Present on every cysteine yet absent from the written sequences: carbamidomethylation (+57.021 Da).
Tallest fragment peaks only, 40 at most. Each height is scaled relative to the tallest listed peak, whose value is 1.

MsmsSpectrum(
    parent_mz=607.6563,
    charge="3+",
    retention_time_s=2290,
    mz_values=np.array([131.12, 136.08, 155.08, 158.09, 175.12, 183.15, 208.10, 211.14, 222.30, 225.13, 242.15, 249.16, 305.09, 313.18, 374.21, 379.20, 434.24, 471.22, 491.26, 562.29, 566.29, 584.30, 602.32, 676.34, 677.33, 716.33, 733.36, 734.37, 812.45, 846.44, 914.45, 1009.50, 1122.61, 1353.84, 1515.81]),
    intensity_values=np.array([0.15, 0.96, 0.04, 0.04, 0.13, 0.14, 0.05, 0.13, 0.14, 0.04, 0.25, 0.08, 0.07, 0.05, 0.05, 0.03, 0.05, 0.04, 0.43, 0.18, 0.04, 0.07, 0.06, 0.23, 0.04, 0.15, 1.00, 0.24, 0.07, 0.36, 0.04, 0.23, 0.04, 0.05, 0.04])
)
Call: LQATSTPLYLGNAGTASR
ID confidence: 99%
Modified residues: none | Monoisotopic mass: 1819.9428 Da | Error: +2.3 ppm | Share of listed intensity explained: 81% | Cleavages seen: 11 of 17 | Neutral mass: 1819.947 Da
Fragment assignments: 175.12 y1 | 434.24 y4 | 491.26 y5 | 562.29 y6 | 676.34 y7 | 733.36 y8 | 846.44 y9 | 1009.50 y10 | 242.15 b2 | 313.18 b3 | 602.32 b6 | 812.45 b8 | 158.09 y1-NH3 | 716.33 y8-NH3 | 225.13 b2-NH3 | 584.30 b6-H2O | 183.15 internal PL-CO | 211.14 internal PL | 374.21 internal PLY | 136.08 imm. Y

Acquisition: The sample material stems from Sordaria macrospora. The study compares the proteomes of wild-type Sordaria macrospora sexual spores (ascospores) and vegetative mycelium to understand spore stress resistance. Three biological replicates per stage were analysed by label-free quantitative LC-MS after gel fractionation of each sample. Digest: trypsin. MS instrument: Q Exactive HF | fragmentation: HCD.